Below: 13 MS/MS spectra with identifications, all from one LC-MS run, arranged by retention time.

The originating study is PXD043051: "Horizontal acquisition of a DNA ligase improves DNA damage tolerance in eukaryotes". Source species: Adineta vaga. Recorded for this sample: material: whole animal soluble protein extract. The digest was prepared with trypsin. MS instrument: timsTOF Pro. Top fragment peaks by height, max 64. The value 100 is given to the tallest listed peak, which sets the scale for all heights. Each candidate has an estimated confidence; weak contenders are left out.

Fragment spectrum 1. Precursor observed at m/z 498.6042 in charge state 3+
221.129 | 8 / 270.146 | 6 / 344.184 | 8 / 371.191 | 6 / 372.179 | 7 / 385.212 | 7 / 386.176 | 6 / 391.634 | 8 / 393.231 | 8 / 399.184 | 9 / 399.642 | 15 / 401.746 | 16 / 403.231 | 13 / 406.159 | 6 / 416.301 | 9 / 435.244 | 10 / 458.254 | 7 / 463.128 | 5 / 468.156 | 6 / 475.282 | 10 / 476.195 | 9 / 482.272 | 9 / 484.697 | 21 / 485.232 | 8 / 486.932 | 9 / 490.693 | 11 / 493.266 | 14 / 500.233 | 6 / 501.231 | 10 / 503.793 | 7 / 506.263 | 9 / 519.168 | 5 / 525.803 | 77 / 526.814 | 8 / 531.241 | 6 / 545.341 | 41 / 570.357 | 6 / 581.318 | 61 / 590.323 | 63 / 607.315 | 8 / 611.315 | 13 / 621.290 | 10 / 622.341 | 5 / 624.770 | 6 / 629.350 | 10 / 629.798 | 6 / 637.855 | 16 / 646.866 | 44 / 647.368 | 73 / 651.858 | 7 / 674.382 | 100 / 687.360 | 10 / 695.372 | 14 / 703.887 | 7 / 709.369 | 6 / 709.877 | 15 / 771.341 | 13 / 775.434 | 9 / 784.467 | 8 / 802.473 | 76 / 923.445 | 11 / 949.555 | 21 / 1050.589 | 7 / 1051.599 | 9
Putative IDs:
* SNLETFKEELKR (99%)
Modifications: none
Precursor mass error: +1.5 ppm
Marked peaks: 416.30 y3; 545.34 y4; 674.38 y5; 802.47 y6; 401.75 y6++; 949.56 y7; 475.28 y7++; 1050.59 y8; 525.80 y8++; 590.32 y9++; 646.87 y10++; 703.89 y11++; 784.47 y6-H2O; 393.23 y6-NH3++; 581.32 y9-H2O++; 637.86 y10-H2O++; 695.37 y11-NH3++; 531.24 b9-NH3++; 344.18 internal-LET; 372.18 internal-EEL; 506.26 internal-ETFK; 1051.60 y8 iso1

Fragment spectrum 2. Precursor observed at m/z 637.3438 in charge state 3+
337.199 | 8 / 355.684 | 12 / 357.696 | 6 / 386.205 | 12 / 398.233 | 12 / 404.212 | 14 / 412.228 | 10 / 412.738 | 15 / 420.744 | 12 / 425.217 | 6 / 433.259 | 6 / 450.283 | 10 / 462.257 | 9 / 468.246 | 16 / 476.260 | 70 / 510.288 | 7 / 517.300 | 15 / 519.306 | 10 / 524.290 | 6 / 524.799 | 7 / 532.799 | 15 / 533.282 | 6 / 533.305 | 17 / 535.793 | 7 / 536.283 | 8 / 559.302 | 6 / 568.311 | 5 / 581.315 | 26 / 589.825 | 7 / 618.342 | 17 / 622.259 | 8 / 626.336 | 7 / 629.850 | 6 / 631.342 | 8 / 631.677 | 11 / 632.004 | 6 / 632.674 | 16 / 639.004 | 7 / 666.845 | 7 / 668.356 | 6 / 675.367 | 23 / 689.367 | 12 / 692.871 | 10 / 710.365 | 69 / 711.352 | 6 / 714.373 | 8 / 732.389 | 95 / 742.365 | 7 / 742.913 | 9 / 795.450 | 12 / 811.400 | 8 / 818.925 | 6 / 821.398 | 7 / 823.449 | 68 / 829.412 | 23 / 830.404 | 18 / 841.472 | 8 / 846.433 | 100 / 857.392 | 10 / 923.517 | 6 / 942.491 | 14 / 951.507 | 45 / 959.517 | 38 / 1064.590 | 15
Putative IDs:
* KAHLMEIQLNGGTIEQK (99%)
Modifications: none
Precursor mass error: +0.2 ppm
Marked peaks: 404.21 y3; 517.30 y4; 618.34 y5; 675.37 y6; 732.39 y7; 846.43 y8; 959.52 y9; 337.20 b3; 450.28 b4; 710.37 b6; 355.68 b6++; 823.45 b7; 412.23 b7++; 951.51 b8; 476.26 b8++; 1064.59 b9; 532.80 b9++; 589.83 b10++; 386.21 y3-H2O; 714.37 y7-H2O; 357.70 y7-H2O++; 829.41 y8-NH3; 942.49 y9-NH3; 433.26 b4-NH3; 524.29 b9-NH3++; 795.45 a7; 923.52 a8; 631.34 prec-H2O+++; 533.31 b9++ iso1; 631.68 prec-H2O+++ iso1

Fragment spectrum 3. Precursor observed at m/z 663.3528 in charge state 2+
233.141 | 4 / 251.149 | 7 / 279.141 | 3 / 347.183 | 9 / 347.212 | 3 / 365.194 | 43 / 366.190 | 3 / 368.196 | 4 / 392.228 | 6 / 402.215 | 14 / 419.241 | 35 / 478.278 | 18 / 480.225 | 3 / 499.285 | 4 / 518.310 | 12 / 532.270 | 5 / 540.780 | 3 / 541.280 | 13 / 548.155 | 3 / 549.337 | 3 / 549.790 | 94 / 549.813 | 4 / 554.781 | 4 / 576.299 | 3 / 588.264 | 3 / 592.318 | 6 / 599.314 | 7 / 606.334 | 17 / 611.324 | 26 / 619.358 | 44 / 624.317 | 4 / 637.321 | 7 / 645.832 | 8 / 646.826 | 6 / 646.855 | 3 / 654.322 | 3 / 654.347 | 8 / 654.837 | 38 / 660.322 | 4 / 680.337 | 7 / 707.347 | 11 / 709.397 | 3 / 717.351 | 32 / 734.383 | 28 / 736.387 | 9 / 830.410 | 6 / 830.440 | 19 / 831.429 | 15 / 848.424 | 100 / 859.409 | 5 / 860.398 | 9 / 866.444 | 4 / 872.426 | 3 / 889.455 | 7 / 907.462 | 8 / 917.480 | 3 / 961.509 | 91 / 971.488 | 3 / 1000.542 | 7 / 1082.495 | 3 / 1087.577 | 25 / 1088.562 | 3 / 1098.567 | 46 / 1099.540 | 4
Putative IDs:
* NIHLNDTVPFR (99%)
Modifications: none
Precursor mass error: +1.7 ppm
Marked peaks: 419.24 y3; 518.31 y4; 619.36 y5; 734.38 y6; 848.42 y7; 961.51 y8; 1098.57 y9; 549.79 y9++; 606.33 y10++; 365.19 b3; 478.28 b4; 592.32 b5; 707.35 b6; 907.46 b8; 576.30 b10++; 402.22 y3-NH3; 717.35 y6-NH3; 830.41 y7-H2O; 540.78 y9-H2O++; 541.28 y9-NH3++; 347.18 b3-H2O; 889.46 b8-H2O; 654.35 prec-H2O++; 654.84 prec-NH3++; 251.15 internal-IH

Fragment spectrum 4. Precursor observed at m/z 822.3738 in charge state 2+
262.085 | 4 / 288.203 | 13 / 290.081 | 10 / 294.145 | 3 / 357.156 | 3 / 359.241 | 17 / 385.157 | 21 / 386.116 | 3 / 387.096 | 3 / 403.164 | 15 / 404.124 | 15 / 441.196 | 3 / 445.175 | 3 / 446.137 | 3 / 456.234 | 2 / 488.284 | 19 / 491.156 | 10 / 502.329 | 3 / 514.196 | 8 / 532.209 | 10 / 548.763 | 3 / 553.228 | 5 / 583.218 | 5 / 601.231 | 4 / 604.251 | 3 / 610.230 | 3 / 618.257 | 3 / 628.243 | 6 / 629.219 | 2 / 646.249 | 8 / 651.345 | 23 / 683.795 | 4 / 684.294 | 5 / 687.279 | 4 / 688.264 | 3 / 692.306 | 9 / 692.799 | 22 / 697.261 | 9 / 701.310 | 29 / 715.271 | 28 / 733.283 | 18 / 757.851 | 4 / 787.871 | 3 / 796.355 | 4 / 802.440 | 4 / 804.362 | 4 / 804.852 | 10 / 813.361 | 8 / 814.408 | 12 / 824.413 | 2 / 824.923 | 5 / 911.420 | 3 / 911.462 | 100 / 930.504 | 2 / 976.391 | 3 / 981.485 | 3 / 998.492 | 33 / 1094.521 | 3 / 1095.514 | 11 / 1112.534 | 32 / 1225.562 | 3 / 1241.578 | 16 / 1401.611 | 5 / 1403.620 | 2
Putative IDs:
* ELC(cam)ENSPYYEAIR (99%)
Modifications: carbamidomethylation on C3
Precursor mass error: +2.0 ppm
Marked peaks: 288.20 y2; 359.24 y3; 488.28 y4; 651.35 y5; 814.41 y6; 911.46 y7; 456.23 y7++; 998.49 y8; 1112.53 y9; 1241.58 y10; 1401.61 y11; 701.31 y11++; 757.85 y12++; 403.16 b3; 532.21 b4; 646.25 b5; 733.28 b6; 1094.52 y9-H2O; 1095.51 y9-NH3; 692.31 y11-H2O++; 692.80 y11-NH3++; 385.16 b3-H2O; 514.20 b4-H2O; 628.24 b5-H2O; 629.22 b5-NH3; 715.27 b6-H2O; 618.26 a5; 813.36 prec-H2O++; 262.09 internal-C(cam)E-CO; 290.08 internal-C(cam)E; 404.12 internal-C(cam)EN; 491.16 internal-C(cam)ENS; 553.23 internal-PYYE

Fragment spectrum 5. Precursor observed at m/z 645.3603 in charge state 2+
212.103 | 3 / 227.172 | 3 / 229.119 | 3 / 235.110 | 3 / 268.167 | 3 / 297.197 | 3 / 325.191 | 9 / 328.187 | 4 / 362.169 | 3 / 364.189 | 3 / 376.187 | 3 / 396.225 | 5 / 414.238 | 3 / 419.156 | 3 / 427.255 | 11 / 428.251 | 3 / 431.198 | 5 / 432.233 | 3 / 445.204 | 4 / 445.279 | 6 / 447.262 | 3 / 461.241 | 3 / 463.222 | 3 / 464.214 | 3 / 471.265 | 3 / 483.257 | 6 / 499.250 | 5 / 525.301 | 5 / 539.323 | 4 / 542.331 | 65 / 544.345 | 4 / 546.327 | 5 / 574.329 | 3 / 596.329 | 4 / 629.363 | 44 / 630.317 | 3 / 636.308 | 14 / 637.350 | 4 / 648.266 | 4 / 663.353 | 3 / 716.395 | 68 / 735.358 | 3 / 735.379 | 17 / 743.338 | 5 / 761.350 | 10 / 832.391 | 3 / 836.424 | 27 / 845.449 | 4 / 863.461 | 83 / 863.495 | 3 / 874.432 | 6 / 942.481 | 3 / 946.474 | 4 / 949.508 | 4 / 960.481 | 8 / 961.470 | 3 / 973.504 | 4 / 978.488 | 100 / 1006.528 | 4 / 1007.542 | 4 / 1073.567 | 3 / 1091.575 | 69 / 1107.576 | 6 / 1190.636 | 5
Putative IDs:
* VVIDFSSPNIAK (99%)
Modifications: none
Precursor mass error: +2.6 ppm
Marked peaks: 445.28 y4; 542.33 y5; 629.36 y6; 716.40 y7; 863.46 y8; 432.23 y8++; 978.49 y9; 1091.58 y10; 1190.64 y11; 427.26 b4; 574.33 b5; 845.45 b8; 428.25 y4-NH3; 525.30 y5-NH3; 960.48 y9-H2O; 961.47 y9-NH3; 1073.57 y10-H2O; 546.33 a5; 212.10 internal-PN; 229.12 internal-ID; 235.11 internal-FS; 328.19 internal-VID; 376.19 internal-IDF; 396.23 internal-PNIA; 463.22 internal-IDFS

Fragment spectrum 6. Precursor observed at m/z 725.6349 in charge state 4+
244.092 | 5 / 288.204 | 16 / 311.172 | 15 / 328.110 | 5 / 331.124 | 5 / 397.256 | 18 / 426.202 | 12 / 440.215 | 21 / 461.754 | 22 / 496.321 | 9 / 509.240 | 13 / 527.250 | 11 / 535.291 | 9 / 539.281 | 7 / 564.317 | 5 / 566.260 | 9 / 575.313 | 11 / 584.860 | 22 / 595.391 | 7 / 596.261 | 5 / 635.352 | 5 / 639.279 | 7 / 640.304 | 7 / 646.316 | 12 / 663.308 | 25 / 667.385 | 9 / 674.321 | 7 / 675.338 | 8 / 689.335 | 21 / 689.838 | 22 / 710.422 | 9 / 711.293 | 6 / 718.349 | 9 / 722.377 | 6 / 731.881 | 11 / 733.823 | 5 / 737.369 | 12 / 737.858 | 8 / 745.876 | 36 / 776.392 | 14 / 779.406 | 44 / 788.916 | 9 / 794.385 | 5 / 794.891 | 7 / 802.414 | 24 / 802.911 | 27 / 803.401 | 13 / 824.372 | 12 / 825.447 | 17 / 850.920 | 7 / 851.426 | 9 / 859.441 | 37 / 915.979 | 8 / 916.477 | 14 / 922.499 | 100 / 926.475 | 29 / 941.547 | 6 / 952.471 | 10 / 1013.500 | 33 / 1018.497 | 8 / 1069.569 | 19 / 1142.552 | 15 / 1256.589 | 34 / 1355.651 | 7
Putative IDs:
* NIAHC(cam)DLKPDNVLINIFPDDVVHLK (99%)
Modifications: carbamidomethylation on C5
Precursor mass error: +1.5 ppm
Marked peaks: 397.26 y3; 496.32 y4; 595.39 y5; 710.42 y6; 825.45 y7; 922.50 y8; 461.75 y8++; 1069.57 y9; 535.29 y9++; 596.26 b5; 711.29 b6; 824.37 b7; 952.47 b8; 689.34 b12++; 745.88 b13++; 802.41 b14++; 859.44 b15++; 915.98 b16++; 737.37 b13-NH3++; 850.92 b15-NH3++; 539.28 internal-PDNVL; 663.31 internal-PDDVVH; 689.84 b12++ iso1; 802.91 b14++ iso1; 851.43 b15-NH3++ iso1; 916.48 b16++ iso1

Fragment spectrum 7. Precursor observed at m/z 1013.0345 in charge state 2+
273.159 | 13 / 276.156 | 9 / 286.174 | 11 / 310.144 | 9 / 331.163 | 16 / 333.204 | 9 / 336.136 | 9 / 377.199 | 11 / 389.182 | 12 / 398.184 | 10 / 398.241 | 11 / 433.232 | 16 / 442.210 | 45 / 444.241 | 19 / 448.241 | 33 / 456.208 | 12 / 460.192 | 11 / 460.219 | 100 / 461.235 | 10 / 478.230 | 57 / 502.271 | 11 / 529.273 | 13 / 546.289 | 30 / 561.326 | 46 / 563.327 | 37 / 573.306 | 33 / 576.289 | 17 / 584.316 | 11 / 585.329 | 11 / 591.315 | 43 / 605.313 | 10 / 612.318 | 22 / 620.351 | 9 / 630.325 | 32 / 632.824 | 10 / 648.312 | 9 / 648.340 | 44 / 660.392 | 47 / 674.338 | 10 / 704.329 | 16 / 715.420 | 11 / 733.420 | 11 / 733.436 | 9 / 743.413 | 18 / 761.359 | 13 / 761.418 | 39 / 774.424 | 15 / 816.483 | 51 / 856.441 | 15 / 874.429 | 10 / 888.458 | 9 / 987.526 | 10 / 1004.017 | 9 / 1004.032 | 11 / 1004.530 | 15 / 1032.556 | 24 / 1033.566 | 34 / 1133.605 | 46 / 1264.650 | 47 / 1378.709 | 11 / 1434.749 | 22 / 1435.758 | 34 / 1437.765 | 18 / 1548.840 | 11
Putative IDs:
* FGTTAIGIMTSEGVVLATEK (99%)
Modifications: none
Precursor mass error: +2.2 ppm
Marked peaks: 276.16 y2; 377.20 y3; 448.24 y4; 561.33 y5; 660.39 y6; 816.48 y8; 1032.56 y10; 1133.61 y11; 1264.65 y12; 632.82 y12++; 1434.75 y14; 774.42 y15++; 478.23 b5; 591.32 b6; 648.34 b7; 761.42 b8; 389.18 b4-H2O; 460.22 b5-H2O; 573.31 b6-H2O; 630.33 b7-H2O; 743.41 b8-H2O; 733.42 a8; 1004.03 prec-H2O++; 1004.53 prec-NH3++; 286.17 internal-TAI; 331.16 internal-GTTA; 1435.76 y14 iso1

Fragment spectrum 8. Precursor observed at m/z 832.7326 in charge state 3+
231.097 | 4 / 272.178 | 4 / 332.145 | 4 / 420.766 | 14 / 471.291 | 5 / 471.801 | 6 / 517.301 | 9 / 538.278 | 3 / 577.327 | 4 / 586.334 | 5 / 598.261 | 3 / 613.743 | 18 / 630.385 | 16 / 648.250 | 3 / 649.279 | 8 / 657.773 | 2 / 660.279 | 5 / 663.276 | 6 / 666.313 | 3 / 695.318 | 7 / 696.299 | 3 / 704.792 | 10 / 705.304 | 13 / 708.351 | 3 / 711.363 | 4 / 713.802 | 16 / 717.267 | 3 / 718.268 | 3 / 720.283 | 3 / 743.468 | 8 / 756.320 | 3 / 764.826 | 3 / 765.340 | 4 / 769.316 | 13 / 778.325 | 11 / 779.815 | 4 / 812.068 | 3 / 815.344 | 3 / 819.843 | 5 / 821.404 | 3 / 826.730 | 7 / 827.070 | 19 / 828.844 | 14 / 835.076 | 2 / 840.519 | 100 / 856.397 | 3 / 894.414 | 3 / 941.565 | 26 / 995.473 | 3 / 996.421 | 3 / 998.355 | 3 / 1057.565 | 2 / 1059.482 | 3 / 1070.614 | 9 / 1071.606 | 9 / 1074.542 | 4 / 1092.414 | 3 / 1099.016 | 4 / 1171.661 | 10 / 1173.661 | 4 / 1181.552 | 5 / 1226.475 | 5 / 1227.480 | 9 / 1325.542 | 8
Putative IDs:
* LWEEHWDDDVTETPLIEQLK (99%)
Modifications: none
Precursor mass error: -3.9 ppm
Marked peaks: 517.30 y4; 630.39 y5; 743.47 y6; 840.52 y7; 420.77 y7++; 941.57 y8; 471.29 y8++; 1070.61 y9; 1171.66 y10; 586.33 y10++; 1099.02 y18++; 695.32 b5; 996.42 b7; 1226.48 b9; 613.74 b9++; 1325.54 b10; 663.28 b10++; 713.80 b11++; 778.33 b12++; 828.84 b13++; 577.33 y10-H2O++; 704.79 b11-H2O++; 769.32 b12-H2O++; 819.84 b13-H2O++; 272.18 a2; 826.73 prec-H2O+++; 827.07 prec-NH3+++; 231.10 internal-TE; 332.15 internal-TET

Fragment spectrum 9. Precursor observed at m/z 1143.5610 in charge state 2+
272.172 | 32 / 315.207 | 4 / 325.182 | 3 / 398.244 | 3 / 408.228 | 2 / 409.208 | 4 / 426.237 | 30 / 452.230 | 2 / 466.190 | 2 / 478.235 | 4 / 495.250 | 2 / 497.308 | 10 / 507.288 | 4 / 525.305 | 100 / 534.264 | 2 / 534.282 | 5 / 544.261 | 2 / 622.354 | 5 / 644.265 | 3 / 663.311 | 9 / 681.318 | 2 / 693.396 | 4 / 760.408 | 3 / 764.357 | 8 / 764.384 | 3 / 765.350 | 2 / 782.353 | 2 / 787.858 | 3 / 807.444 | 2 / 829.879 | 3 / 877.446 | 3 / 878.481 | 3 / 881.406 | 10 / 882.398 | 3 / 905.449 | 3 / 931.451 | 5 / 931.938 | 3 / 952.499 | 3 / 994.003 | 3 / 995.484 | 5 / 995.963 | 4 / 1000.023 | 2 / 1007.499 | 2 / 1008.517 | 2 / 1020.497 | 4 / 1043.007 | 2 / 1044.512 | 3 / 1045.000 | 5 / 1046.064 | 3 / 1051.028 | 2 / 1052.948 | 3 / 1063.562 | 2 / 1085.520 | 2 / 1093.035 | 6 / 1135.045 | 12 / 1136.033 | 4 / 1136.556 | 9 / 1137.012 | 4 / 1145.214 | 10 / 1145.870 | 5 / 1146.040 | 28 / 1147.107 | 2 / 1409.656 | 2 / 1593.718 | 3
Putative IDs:
* TPVQIPANAEEC(cam)VLTEFDPR (90%)
Modifications: carbamidomethylation on C12
Precursor mass error: +3.3 ppm
Marked peaks: 272.17 y2; 534.26 y4; 663.31 y5; 764.36 y6; 877.45 y7; 1136.56 y9; 1044.51 y18++; 1093.04 y19++; 426.24 b4; 1409.66 b13; 408.23 b4-H2O; 409.21 b4-NH3; 398.24 a4; 1135.05 prec-NH3++

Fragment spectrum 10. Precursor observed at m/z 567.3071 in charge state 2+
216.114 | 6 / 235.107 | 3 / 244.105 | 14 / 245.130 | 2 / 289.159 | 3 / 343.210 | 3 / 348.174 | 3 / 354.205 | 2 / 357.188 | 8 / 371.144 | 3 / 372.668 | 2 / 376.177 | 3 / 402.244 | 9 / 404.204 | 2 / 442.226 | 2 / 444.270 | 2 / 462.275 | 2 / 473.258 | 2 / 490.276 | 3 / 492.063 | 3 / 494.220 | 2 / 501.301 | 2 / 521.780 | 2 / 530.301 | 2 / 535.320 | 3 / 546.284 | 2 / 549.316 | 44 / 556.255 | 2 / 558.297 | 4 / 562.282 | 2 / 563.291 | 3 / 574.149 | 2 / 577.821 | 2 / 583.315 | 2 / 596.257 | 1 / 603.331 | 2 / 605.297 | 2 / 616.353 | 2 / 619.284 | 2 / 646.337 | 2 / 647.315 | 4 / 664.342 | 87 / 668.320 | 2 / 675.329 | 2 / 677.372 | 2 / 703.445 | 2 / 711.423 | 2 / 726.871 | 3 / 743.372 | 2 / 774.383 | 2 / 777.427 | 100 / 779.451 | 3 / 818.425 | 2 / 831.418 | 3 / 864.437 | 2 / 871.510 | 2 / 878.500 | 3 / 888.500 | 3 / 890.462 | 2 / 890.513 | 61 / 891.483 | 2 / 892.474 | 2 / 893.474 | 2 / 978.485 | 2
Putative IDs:
* GWLIDFINR (99%)
Modifications: none
Precursor mass error: -2.9 ppm
Marked peaks: 289.16 y2; 402.24 y3; 549.32 y4; 664.34 y5; 777.43 y6; 890.51 y7; 244.11 b2; 357.19 b3; 646.34 y5-H2O; 647.32 y5-NH3; 216.11 a2; 558.30 prec-H2O++

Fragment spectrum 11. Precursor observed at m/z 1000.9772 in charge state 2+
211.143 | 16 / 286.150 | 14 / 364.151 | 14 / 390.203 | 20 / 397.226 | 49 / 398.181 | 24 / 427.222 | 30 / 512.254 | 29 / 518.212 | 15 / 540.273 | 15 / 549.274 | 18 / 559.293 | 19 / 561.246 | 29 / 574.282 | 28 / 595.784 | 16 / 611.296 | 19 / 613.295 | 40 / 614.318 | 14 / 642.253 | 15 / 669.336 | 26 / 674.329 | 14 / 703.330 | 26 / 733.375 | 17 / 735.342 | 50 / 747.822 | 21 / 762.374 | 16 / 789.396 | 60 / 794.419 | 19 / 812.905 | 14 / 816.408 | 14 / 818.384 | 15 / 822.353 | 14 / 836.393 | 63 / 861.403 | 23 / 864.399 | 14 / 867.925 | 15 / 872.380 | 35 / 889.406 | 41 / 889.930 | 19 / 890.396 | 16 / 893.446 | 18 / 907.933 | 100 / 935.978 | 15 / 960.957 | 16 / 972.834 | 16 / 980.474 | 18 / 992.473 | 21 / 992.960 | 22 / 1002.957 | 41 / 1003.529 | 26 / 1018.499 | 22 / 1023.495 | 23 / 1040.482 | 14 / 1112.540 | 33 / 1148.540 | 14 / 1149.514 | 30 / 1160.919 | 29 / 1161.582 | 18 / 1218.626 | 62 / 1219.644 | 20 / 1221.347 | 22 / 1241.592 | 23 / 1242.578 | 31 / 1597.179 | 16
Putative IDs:
* WPIDTFEIYTTC(cam)LADR (99%)
Modifications: carbamidomethylation on C12
Precursor mass error: +2.4 ppm
Marked peaks: 735.34 y6; 836.39 y7; 1112.54 y9; 1241.59 y10; 907.93 y15++; 397.23 b3; 512.25 b4; 613.30 b5; 889.41 b7; 818.38 y7-H2O; 992.47 prec-NH3++; 364.15 internal-DTF; 390.20 internal-FEI; 427.22 internal-PIDT; 703.33 internal-PIDTFE

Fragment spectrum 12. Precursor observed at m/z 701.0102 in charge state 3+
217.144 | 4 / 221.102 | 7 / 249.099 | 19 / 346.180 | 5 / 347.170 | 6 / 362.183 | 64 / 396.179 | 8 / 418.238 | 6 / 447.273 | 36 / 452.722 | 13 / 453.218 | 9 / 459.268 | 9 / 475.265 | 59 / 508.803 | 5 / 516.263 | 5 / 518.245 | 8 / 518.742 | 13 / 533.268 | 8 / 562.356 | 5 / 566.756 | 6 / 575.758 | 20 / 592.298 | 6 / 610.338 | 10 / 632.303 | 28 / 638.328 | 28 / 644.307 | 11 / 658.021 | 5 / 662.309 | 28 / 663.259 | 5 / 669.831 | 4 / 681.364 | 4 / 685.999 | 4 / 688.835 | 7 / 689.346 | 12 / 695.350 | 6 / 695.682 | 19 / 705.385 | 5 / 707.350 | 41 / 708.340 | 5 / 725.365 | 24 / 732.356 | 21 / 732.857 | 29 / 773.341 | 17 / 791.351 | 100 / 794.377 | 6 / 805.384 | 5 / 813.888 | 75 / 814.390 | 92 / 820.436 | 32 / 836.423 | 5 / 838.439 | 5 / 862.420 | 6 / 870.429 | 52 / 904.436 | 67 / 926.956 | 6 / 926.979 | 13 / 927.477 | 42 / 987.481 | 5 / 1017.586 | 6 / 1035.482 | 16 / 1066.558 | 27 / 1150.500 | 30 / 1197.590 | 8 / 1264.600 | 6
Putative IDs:
* (pyro)-QHLIYSLLDMIEEDRDK (99%)
Modifications: cyclisation to pyroglutamate on the N-terminus
Precursor mass error: -5.2 ppm
Marked peaks: 418.24 y3; 533.27 y4; 662.31 y5; 791.35 y6; 396.18 y6++; 904.44 y7; 452.72 y7++; 1035.48 y8; 518.25 y8++; 1150.50 y9; 575.76 y9++; 632.30 y10++; 688.84 y11++; 732.36 y12++; 813.89 y13++; 870.43 y14++; 926.98 y15++; 249.10 b2; 362.18 b3; 475.27 b4; 638.33 b5; 725.37 b6; 838.44 b7; 1066.56 b9; 1197.59 b10; 644.31 y5-H2O; 773.34 y6-H2O; 566.76 y9-H2O++; 805.38 y13-NH3++; 707.35 b6-H2O; 708.34 b6-NH3; 820.44 b7-H2O; 221.10 a2; 447.27 a4; 610.34 a5; 695.35 prec-NH3+++; 732.86 y12++ iso1; 814.39 y13++ iso1

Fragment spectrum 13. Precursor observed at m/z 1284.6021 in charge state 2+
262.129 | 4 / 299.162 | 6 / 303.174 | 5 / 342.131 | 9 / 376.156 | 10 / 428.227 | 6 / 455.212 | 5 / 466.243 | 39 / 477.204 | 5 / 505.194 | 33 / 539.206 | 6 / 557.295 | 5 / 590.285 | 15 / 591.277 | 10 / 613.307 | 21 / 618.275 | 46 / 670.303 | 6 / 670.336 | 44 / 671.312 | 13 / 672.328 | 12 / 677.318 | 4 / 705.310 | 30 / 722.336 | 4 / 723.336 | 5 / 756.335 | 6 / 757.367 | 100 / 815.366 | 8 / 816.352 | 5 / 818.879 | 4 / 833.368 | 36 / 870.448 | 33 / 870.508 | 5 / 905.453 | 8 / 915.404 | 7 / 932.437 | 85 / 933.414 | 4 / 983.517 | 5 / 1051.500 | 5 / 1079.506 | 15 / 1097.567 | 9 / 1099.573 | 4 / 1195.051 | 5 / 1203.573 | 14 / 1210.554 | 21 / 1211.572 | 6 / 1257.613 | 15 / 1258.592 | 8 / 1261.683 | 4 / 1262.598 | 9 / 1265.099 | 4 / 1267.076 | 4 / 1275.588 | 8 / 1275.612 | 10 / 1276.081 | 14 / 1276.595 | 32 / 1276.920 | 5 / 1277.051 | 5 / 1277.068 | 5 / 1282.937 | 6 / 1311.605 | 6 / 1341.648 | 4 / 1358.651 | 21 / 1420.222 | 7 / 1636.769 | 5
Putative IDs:
* YPEDLSQVFM(ox)TC(cam)NLISGFFQR (85%)
Modifications: oxidation on M10 and carbamidomethylation on C12
Precursor mass error: +2.8 ppm
Marked peaks: 303.17 y2; 1636.77 y13; 818.88 y13++; 505.19 b4; 618.28 b5; 705.31 b6; 833.37 b7; 932.44 b8; 1079.51 b9; 915.40 b8-NH3; 590.29 a5; 677.32 a6; 1275.59 prec-H2O++; 1276.08 prec-NH3++; 342.13 internal-PED; 455.21 internal-PEDL; 670.30 internal-PEDLSQ